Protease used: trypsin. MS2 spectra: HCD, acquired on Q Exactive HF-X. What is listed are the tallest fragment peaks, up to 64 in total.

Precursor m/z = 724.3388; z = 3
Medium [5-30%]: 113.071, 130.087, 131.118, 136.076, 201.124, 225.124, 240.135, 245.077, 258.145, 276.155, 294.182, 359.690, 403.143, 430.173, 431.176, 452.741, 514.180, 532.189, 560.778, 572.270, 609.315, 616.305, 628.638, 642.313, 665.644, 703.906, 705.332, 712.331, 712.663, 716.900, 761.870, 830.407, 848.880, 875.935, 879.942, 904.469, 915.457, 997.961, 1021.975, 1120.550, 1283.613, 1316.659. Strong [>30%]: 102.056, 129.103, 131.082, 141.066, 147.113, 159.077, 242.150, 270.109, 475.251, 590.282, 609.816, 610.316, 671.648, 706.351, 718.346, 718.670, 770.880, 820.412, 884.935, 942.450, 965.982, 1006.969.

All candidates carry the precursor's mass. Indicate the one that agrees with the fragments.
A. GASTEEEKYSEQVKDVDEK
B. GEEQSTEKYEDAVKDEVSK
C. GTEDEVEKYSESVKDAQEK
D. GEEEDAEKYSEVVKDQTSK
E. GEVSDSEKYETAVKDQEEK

C, sequence GTEDEVEKYSESVKDAQEK. Counting the matched b and y ions gives 3 for A, 1 for B, 21 for C, 1 for D and 2 for E.

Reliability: 0.99
Peak assignments:
102.056: imm. E
129.103: y1-H2O
130.087: y1-NH3
131.082: a2
136.076: imm. Y
141.066: b2-H2O
147.113: y1
159.077: b2
245.077: internal-ED
258.145: y2-H2O
270.109: b3-H2O
276.155: y2
359.690: y6++
403.143: b4
452.741: y8++
475.251: y4
514.180: b5-H2O
532.189: b5
560.778: y10++
572.270: y5-H2O
590.282: y5
628.638: y16+++
642.313: y11++
671.648: y17+++
705.332: y18+++
706.351: y12++
761.870: y13-H2O++
770.880: y13++
820.412: y14++
848.880: b15++
875.935: y15-H2O++
884.935: y15++
904.469: y8
942.450: y16++
997.961: y17-H2O++
1006.969: y17++
1120.550: y10
1283.613: y11